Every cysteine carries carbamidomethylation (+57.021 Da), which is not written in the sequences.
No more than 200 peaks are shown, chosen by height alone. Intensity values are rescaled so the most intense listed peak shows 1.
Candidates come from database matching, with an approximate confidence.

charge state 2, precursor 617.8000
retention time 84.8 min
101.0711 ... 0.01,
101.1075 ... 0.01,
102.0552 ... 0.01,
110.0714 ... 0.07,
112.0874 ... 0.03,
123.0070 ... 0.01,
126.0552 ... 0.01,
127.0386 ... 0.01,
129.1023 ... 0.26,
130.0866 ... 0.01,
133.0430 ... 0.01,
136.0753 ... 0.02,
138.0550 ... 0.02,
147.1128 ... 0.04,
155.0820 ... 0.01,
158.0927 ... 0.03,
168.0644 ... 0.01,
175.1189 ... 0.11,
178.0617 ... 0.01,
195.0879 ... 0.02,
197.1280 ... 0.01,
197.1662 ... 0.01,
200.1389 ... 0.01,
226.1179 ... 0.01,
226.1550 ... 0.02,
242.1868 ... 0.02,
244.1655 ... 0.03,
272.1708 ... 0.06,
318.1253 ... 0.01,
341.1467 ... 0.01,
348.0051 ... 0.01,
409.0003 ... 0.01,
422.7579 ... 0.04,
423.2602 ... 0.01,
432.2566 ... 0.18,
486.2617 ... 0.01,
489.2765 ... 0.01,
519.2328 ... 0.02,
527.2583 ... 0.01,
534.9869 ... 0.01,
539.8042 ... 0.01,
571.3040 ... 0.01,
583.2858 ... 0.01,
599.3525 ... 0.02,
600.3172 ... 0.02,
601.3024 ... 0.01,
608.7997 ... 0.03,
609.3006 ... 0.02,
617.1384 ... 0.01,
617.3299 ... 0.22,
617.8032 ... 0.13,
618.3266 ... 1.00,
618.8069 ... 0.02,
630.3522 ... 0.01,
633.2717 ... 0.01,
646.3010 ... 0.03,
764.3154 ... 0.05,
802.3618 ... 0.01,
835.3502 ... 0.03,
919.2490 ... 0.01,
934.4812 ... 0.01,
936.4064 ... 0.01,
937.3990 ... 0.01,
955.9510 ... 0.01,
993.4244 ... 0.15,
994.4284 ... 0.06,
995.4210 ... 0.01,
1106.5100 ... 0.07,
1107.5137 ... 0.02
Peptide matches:
* KLGTAMNPCSR (90%)
Modified residues: only the fixed ones
Calculated mass: 1233.5958 Da
Protein's organism: Homo sapiens
Observed mass: 1233.585 Da
Peaks accounted for:
175.1189 → y1
519.2328 → y4
633.2717 → y5
764.3154 → y6
835.3502 → y7
936.4064 → y8
993.4244 → y9
1106.5100 → y10
242.1868 → b2
158.0927 → y1-NH3
101.1075 → a1
608.7997 → precursor-H2O^2
617.8032 → precursor^2
112.0874 → imm(R-NH3)
133.0430 → imm(C(cam))
609.3006 → precursor-H2O^2+i
994.4284 → y9+i
1107.5137 → y10+i

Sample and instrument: Source species: Homo sapiens. Sample conditions: material: ejaculated spermatozoa. Cleavage enzyme: trypsin. Acquired with HCD fragmentation.